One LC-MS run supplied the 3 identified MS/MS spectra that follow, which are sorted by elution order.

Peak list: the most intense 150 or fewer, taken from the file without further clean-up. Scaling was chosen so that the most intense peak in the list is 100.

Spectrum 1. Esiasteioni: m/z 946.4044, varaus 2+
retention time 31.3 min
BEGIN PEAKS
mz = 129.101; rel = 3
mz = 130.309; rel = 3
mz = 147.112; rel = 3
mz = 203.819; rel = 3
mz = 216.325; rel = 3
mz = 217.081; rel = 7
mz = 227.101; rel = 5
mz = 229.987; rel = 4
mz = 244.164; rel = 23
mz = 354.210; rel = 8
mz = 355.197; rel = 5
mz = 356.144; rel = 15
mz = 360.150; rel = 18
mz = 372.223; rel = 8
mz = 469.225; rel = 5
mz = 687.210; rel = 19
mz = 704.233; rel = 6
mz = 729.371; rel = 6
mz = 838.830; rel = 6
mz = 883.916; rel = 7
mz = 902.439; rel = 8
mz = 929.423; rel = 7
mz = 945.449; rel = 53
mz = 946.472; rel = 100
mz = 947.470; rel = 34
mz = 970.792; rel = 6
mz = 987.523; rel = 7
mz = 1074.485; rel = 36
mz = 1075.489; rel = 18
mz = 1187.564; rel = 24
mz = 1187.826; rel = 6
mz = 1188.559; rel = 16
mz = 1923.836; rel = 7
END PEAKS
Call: SEEDNEIESEEEVQPK at M+1 [90%]
Formula: C76H119N19O37
Source protein: DNA mismatch repair protein Msh6 (MSH6, P52701)
Observed mass: 1890.794 Da (M+1 peak)
Peak annotations:
147.112 → y1
244.164 → y2
372.223 → y3
729.371 → y6
1074.485 → y9
1187.564 → y10
217.081 → b2
704.233 → b6
129.101 → y1-H2O
354.210 → y3-H2O
355.197 → y3-NH3
687.210 → b6-NH3
1075.489 → y9 isotope
1188.559 → y10 isotope

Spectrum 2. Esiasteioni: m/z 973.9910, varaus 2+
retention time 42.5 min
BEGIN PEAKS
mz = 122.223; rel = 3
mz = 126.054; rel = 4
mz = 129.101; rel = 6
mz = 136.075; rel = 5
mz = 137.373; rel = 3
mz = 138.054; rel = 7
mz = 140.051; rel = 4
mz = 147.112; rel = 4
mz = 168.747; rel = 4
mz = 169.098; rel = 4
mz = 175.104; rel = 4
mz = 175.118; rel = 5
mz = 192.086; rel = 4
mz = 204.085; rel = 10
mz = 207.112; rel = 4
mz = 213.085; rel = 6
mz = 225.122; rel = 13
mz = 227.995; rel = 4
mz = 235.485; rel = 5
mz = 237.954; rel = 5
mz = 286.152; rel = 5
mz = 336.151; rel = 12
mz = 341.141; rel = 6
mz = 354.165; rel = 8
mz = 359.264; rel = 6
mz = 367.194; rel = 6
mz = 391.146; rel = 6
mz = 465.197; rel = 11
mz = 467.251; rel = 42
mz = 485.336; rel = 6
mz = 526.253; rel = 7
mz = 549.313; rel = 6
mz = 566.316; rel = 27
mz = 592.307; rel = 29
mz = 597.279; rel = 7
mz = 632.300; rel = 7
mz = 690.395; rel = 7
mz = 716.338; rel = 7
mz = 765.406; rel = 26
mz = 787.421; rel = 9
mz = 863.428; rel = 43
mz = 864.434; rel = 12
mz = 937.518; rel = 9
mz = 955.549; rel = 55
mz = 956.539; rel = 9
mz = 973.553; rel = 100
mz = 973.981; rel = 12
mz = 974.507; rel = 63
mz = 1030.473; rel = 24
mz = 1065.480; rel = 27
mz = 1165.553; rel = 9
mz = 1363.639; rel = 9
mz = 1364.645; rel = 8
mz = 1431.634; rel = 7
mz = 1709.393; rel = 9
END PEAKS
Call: (ac)-LSELVQAVSDPSSPQYGK [90%]
Formula: C85H135N21O31
Source protein: Tripeptidyl-peptidase 1 (TPP1, O14773)
Observed mass: 1945.967 Da
Peak annotations:
147.112 → y1
367.194 → y3
592.307 → y5
863.428 → y8
1065.480 → y10
1363.639 → y13
129.101 → y1-H2O
225.122 → b2-H2O
354.165 → b3-H2O
467.251 → b4-H2O
566.316 → b5-H2O
765.406 → b7-H2O
973.981 → p^2+
213.085 → internal-DP
136.075 → imm. Y
864.434 → y8 isotope
1364.645 → y13 isotope

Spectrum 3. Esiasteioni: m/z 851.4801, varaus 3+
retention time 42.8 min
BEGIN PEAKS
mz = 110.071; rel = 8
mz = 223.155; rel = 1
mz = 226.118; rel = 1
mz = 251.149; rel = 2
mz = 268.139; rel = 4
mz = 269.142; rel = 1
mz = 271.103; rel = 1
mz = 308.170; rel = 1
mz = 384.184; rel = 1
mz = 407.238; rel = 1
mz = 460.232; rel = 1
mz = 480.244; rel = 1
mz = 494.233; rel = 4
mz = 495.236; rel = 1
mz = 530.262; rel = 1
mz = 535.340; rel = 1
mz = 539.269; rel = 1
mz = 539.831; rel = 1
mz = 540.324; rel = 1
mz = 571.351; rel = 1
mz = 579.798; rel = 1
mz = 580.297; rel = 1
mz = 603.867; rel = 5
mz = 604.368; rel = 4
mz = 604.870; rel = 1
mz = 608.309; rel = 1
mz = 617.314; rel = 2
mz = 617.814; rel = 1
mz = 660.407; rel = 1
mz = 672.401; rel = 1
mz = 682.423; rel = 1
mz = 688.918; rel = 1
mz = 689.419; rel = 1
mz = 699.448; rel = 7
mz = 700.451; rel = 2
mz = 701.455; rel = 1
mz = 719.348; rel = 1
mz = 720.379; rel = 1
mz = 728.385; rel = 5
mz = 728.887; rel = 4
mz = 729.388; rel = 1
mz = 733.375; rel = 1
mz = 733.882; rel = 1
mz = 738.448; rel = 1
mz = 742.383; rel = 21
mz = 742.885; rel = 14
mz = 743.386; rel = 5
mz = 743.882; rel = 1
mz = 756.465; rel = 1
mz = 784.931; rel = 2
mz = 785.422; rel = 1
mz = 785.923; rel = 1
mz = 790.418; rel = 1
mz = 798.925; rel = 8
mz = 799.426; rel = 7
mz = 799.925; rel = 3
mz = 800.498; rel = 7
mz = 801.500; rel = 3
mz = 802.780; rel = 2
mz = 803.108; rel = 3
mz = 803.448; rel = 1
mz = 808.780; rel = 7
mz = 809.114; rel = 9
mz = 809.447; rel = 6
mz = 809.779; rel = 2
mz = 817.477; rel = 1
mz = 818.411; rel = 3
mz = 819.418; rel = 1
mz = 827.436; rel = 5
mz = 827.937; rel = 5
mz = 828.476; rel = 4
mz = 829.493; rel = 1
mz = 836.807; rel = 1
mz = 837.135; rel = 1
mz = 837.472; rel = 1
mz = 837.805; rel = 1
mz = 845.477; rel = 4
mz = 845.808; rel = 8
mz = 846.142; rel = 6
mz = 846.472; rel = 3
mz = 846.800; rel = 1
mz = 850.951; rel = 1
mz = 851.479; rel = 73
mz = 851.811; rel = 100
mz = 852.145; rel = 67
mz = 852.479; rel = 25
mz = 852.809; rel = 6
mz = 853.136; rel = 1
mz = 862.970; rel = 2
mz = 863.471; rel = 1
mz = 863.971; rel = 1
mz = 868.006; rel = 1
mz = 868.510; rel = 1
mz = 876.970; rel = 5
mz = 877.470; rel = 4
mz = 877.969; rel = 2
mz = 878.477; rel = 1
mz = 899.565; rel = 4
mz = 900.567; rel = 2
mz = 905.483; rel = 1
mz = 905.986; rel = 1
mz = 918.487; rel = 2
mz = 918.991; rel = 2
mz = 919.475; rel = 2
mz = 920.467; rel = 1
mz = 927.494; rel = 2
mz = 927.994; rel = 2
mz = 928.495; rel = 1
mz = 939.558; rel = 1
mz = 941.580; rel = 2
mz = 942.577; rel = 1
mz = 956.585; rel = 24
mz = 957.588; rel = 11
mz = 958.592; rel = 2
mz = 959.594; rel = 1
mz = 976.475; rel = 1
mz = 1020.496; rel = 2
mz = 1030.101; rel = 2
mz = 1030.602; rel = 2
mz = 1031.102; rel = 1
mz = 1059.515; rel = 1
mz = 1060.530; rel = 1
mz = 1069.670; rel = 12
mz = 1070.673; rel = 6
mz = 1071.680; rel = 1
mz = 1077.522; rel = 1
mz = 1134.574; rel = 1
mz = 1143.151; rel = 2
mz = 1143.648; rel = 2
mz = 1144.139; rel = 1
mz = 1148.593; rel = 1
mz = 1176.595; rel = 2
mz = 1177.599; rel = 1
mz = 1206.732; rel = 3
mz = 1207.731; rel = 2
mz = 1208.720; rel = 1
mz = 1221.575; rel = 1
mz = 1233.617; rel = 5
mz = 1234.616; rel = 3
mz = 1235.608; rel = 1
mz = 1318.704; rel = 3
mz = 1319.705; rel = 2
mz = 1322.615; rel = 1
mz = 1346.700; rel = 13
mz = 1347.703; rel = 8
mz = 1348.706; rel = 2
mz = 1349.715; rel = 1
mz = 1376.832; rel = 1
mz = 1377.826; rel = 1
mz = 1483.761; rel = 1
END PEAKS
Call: (pyro)-QRPEPQVTGTVGLHLGVTPSVIRK [99%]
Formula: C113H190N34O33
Source protein: Tripeptidyl-peptidase 1 (TPP1, O14773)
Observed mass: 2551.418 Da
Peak annotations:
699.448 → y6
800.498 → y7
899.565 → y8
956.585 → y9
1069.670 → y10
535.340 → y10^2+
1206.732 → y11
603.867 → y11^2+
660.407 → y12^2+
1376.832 → y13
688.918 → y13^2+
738.448 → y14^2+
868.006 → y17^2+
1030.101 → y20^2+
1143.151 → y22^2+
268.139 → b2
494.233 → b4
719.348 → b6
818.411 → b7
460.232 → b8^2+
976.475 → b9
1077.522 → b10
539.269 → b10^2+
1176.595 → b11
1233.617 → b12
617.314 → b12^2+
1346.700 → b13
1483.761 → b14
742.383 → b14^2+
798.925 → b15^2+
827.436 → b16^2+
876.970 → b17^2+
927.494 → b18^2+
682.423 → y6-NH3
939.558 → y9-NH3
1059.515 → b10-H2O
530.262 → b10-H2O^2+
579.798 → b11-H2O^2+
608.309 → b12-H2O^2+
733.375 → b14-H2O^2+
790.418 → b15-NH3^2+
918.487 → b18-H2O^2+
1318.704 → a13
845.477 → p-H2O^3+
845.808 → p-NH3^3+
851.479 → p^3+
223.155 → internal-LH-CO
226.118 → internal-PQ
251.149 → internal-LH
308.170 → internal-GLH
407.238 → internal-VGLH
110.071 → imm. H
269.142 → b2 isotope
495.236 → b4 isotope
580.297 → b11-H2O^2+ isotope
604.368 → y11^2+ isotope
604.870 → y11^2+ 2nd isotope
617.814 → b12^2+ isotope
689.419 → y13^2+ isotope
700.451 → y6 isotope
701.455 → y6 2nd isotope
733.882 → b14-H2O^2+ isotope
742.885 → b14^2+ isotope
743.386 → b14^2+ 2nd isotope
743.882 → b14^2+ 3rd isotope
799.426 → b15^2+ isotope
799.925 → b15^2+ 2nd isotope
801.500 → y7 isotope
819.418 → b7 isotope
827.937 → b16^2+ isotope
846.142 → p-NH3^3+ isotope
846.472 → p-NH3^3+ 2nd isotope
846.800 → p-NH3^3+ 3rd isotope
851.811 → p^3+ isotope
852.145 → p^3+ 2nd isotope
852.479 → p^3+ 3rd isotope
868.510 → y17^2+ isotope
877.470 → b17^2+ isotope
877.969 → b17^2+ 2nd isotope
878.477 → b17^2+ 3rd isotope
900.567 → y8 isotope
918.991 → b18-H2O^2+ isotope
927.994 → b18^2+ isotope
928.495 → b18^2+ 2nd isotope
957.588 → y9 isotope
958.592 → y9 2nd isotope
959.594 → y9 3rd isotope
1030.602 → y20^2+ isotope
1031.102 → y20^2+ 2nd isotope
1070.673 → y10 isotope
1071.680 → y10 2nd isotope
1143.648 → y22^2+ isotope
1177.599 → b11 isotope
1207.731 → y11 isotope
1234.616 → b12 isotope
1319.705 → a13 isotope
1347.703 → b13 isotope
1348.706 → b13 2nd isotope
1349.715 → b13 3rd isotope
1377.826 → y13 isotope

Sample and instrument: Sample source (organism): Homo sapiens. Cleaved with trypsin. Tandem mass spectra were obtained by HCD.